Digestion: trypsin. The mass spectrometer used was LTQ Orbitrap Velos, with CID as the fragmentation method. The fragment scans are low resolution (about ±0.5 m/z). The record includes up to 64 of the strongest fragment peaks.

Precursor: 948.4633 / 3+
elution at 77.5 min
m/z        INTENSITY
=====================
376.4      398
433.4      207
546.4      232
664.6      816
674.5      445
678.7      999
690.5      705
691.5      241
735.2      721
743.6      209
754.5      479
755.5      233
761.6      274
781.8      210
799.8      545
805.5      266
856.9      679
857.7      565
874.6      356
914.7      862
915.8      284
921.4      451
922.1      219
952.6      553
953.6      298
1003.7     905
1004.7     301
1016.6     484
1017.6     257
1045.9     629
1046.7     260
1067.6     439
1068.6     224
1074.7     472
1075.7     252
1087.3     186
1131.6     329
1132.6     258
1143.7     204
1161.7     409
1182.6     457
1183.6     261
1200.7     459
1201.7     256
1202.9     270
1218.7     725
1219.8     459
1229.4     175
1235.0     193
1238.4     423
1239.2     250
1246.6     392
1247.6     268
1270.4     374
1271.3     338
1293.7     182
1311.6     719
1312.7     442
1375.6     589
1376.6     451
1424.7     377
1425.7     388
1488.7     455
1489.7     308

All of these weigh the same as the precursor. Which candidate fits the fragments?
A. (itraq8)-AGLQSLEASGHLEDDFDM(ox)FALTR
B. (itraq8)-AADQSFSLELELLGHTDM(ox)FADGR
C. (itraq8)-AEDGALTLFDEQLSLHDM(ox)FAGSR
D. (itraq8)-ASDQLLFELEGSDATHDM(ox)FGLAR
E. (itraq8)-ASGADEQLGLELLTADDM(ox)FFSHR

A

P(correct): 99%
Peak identities:
- 376.4: b1
- 433.4: b2
- 546.4: b3
- 674.5: b4
- 678.7: b11^2
- 735.2: b12^2
- 754.5: y6
- 755.5: y6 isotope
- 761.6: b5
- 799.8: b13^2
- 856.9: b14^2
- 874.6: b6
- 914.7: b15^2
- 921.4: y16^2
- 1003.7: b7
- 1004.7: b7 isotope
- 1016.6: y8
- 1017.6: y8 isotope
- 1045.9: b17^2
- 1074.7: b8
- 1075.7: b8 isotope
- 1131.6: y9
- 1132.6: y9 isotope
- 1143.7: b9-18
- 1161.7: b9
- 1200.7: b10-18
- 1218.7: b10
- 1219.8: b10 isotope
- 1235.0: y22^2
- 1246.6: y10
- 1247.6: y10 isotope
- 1375.6: y11
- 1376.6: y11 isotope
- 1488.7: y12
- 1489.7: y12 isotope